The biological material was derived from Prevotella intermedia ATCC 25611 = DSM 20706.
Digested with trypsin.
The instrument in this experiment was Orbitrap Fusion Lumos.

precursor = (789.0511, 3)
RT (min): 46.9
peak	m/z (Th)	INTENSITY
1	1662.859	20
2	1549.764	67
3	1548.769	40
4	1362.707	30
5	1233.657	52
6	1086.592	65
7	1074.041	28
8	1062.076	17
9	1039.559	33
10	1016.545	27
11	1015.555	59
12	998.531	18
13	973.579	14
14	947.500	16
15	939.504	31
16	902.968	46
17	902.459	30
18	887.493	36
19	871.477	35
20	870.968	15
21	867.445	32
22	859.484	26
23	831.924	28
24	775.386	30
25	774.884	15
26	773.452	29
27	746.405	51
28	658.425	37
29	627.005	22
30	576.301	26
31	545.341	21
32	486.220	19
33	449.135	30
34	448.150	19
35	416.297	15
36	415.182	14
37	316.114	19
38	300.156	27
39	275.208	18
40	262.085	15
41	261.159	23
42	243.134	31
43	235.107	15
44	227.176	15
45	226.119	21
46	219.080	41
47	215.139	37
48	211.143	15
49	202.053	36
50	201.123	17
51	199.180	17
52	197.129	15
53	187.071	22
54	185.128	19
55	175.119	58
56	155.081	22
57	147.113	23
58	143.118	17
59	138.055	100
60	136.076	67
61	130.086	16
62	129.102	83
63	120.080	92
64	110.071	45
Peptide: no peptide assigned